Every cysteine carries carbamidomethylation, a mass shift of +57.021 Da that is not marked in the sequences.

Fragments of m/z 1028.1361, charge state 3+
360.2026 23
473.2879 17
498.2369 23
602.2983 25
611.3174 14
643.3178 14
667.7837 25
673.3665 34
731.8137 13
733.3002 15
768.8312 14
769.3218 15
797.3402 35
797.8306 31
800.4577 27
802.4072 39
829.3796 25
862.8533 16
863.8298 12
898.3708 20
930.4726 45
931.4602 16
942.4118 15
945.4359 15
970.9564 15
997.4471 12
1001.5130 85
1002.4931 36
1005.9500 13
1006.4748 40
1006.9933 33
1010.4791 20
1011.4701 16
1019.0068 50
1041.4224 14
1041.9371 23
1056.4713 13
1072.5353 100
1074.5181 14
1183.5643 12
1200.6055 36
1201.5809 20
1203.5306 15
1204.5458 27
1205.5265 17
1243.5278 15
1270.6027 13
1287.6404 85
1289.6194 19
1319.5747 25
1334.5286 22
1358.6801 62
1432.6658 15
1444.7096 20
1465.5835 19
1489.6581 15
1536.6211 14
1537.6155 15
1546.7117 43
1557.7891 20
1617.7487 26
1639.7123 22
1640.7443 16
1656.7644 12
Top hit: RKQDDADQDMMMAGMASQAAQEAEINAR
P(correct): 99%
Mods: none
Chemical formula: C120H200N40O47S4
Monoisotopic mass: 3081.3372 Da
Error: +16.0 ppm
Share of listed intensity explained: 54%
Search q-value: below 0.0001
From protein: Laminin subunit gamma-1 (LAMC1, P11047)
Position in protein: 1477-1504
Protein's organism: Homo sapiens
Residues whose order the peaks leave open: R1-D5, A6-D7, Q8-D9, A23-E24, N26-R28
Marked peaks: 1072.5353 (y10), 1001.5130 (y9), 1287.6404 (y12), 1358.6801 (y13), 930.4726 (y8), 1546.7117 (y15), 802.4072 (y7), 1200.6055 (y11), 797.3402 (b14^2), 673.3665 (y6), 1617.7487 (y16), 667.7837 (b11^2), 829.3796 (b7), 360.2026 (y3), 1334.5286 (b11), 898.3708 (b16^2), 1465.5835 (b12), 473.2879 (y4), 862.8533 (b15^2), 1537.6155 (b13 isotope), 733.3002 (b12^2), 1536.6211 (b13), 1041.4224 (b19^2), 643.3178 (b5), 1005.9500 (y19^2), 1270.6027 (y12-NH3), 997.4471 (y19-NH3^2), 1183.5643 (y11-NH3)

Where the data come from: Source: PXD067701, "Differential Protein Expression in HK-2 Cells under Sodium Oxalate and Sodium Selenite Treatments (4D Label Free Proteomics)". Organism of origin: Homo sapiens. The sample: strain: HK-2; material: cells. Digestion: trypsin. Measured on Q Exactive (HCD).